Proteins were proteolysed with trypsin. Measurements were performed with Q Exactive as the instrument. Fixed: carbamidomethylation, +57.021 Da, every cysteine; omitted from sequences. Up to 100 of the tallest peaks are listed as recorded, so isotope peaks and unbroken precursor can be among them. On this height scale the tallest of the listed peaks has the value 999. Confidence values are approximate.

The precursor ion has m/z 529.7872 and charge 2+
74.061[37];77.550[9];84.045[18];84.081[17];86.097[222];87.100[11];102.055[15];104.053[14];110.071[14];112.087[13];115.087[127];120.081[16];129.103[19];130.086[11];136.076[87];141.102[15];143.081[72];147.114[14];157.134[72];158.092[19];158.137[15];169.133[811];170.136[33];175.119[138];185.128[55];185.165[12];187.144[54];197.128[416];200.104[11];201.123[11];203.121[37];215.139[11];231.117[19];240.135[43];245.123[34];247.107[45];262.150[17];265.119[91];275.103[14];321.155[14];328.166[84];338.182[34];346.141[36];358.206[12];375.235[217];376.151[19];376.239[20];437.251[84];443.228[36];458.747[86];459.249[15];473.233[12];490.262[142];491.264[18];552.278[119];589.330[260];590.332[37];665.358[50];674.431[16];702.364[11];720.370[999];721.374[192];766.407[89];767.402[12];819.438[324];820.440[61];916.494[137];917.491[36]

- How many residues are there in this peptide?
  Residues: 10.

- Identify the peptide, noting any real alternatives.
  AAPVMVDLSR, 99%

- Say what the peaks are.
  175.119 = y(1), 262.150 = y(2), 375.235 = y(3), 490.262 = y(4), 589.330 = y(5), 720.370 = y(6), 819.438 = y(7), 916.494 = y(8), 458.747 = y(8)++, 143.081 = b(2), 240.135 = b(3), 158.092 = y(1)-NH3, 245.123 = y(2)-NH3, 358.206 = y(3)-NH3, 473.233 = y(4)-NH3, 702.364 = y(6)-H2O, 115.087 = a(2), 169.133 = PV-CO internal, 197.128 = PV internal, 201.123 = LS internal, 203.121 = VM-CO internal, 231.117 = VM internal, 328.166 = PVM internal, 346.141 = MVD internal, 86.097 = imm(L/I), 104.053 = imm(M), 112.087 = imm(R-NH3), 87.100 = imm(L/I) isotope, 170.136 = PV-CO internal isotope, 376.239 = y(3) isotope, 459.249 = y(8)++ isotope, 491.264 = y(4) isotope, 590.332 = y(5) isotope, 721.374 = y(6) isotope, 820.440 = y(7) isotope, 917.491 = y(8) isotope

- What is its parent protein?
  Tyrosine-protein kinase (DPMN_083913, A0A9D3Y9P6), residues 228 to 237.